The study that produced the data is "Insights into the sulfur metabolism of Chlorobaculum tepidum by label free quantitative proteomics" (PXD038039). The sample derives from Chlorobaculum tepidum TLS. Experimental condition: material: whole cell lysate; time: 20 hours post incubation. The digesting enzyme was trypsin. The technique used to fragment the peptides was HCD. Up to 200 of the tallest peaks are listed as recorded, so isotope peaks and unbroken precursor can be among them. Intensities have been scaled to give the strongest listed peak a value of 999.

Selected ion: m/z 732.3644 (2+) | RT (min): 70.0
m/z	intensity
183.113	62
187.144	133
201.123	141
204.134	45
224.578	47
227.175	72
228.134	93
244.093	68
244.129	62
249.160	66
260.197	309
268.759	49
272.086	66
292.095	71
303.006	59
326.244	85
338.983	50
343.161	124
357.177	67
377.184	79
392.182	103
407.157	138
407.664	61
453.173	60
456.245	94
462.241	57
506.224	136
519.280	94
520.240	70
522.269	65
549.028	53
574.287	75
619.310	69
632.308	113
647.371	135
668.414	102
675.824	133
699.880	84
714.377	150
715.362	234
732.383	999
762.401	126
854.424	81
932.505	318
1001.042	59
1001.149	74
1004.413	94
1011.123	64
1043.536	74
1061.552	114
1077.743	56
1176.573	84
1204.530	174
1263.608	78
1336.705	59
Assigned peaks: 260.197 y2 | 519.280 y5 | 647.371 y6 | 762.401 y7 | 932.505 y9 | 1061.552 y10 | 1176.573 y11 | 1263.608 y12 | 632.308 y12++ | 675.824 y13++ | 201.123 b2 | 1204.530 b12 | 1043.536 y10-H2O | 522.269 y10-H2O++ | 183.113 b2-H2O
First choice: LSSDEGLDKSGDLK - high, 99%
Modified residues: none; Error: -0.6 ppm; Explained intensity: 32%; From protein: Chaperone protein HtpG (htpG, Q8KE61); Observed mass: 1462.714 Da; Order not fixed by the main ion series: G6-L7, S10-D12, L13-K14